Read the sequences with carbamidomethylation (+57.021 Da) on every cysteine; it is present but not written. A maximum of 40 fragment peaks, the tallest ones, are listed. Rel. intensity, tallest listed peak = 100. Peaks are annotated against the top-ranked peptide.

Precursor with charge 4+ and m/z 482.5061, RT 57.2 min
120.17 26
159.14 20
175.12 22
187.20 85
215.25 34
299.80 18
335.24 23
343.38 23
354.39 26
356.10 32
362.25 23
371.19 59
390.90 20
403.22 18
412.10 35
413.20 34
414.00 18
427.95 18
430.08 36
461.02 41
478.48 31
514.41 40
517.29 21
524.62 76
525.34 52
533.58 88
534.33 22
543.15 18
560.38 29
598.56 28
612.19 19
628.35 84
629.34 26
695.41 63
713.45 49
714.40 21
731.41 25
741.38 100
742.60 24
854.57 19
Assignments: 175.12 y1 +R, 514.41 y4 +THT, 628.35 y5 +N, 741.38 y6 +L, 371.19 y6^2+, 854.57 y7 +I, 427.95 y7^2+, 430.08 b3 +EYH, 543.15 b4 +L, 731.41 b6 +ST, 525.34 b4-H2O, 612.19 b5-H2O, 362.25 y9^3+ or y6-H2O^2+, 629.34 y5 isotope
Match: EYHLSTIQTILNTHTR
How sure: 99%
Modified residues: none; Formula: C84H135N25O27; Monoisotopic mass: 1925.9959 Da; Mass error: -0.3 ppm; Bonds covered: 8 of 15; Neutral mass: 1925.995 Da

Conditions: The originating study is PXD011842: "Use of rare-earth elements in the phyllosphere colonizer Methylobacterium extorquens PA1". Derived from Methylorubrum extorquens PA1. Experimental condition: strain: PA1; material: bacterial cells; setting: in planta (Arabidopsis thaliana phyllosphere). The peptides result from digestion with trypsin. Mass spectrometer Orbitrap Fusion, fragmentation HCD. Expect fragment mass errors of up to 0.5 m/z.